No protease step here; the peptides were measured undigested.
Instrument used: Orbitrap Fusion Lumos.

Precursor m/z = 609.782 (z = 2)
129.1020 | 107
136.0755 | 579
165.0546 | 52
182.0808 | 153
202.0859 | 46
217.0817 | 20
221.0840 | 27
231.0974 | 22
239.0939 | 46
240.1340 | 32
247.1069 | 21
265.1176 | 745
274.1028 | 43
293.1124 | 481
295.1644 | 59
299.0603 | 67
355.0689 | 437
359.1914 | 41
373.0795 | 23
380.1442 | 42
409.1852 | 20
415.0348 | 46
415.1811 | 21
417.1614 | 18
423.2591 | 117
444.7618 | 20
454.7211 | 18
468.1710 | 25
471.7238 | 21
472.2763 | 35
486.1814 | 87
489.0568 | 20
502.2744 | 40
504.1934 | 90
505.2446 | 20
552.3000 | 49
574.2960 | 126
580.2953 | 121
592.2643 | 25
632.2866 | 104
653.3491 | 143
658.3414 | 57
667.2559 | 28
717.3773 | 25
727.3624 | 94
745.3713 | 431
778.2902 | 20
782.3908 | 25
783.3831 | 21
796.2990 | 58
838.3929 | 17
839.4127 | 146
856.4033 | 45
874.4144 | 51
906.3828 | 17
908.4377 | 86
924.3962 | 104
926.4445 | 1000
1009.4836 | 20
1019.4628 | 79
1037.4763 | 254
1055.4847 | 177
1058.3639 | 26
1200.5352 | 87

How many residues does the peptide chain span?
The peptide is 10 residues long.

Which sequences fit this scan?
YESGETEKLY
Confidence: confident, 99%

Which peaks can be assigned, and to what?
136.0755 [immonium Y], 182.0808 [y1], 217.0817 [int(ES)], 231.0974 [int(ET)], 265.1176 [a2], 274.1028 [int(ESG)], 293.1124 [b2], 295.1644 [y2], 359.1914 [int(TEK)], 380.1442 [b3], 417.1614 [int(GETE)], 423.2591 [y3], 454.7211 [y8-H2O++], 472.2763 [int(TEKL)], 552.3000 [y4], 653.3491 [y5], 667.2559 [b6], 778.2902 [b7-H2O], 782.3908 [y6], 796.2990 [b7], 839.4127 [y7], 906.3828 [b8-H2O], 908.4377 [y8-H2O], 924.3962 [b8], 926.4445 [y8], 1009.4836 [a9], 1019.4628 [b9-H2O], 1037.4763 [b9], 1055.4847 [y9]

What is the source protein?
Regulator of microtubule dynamics protein 1 (RMDN1, Q96DB5), residues 94 to 103.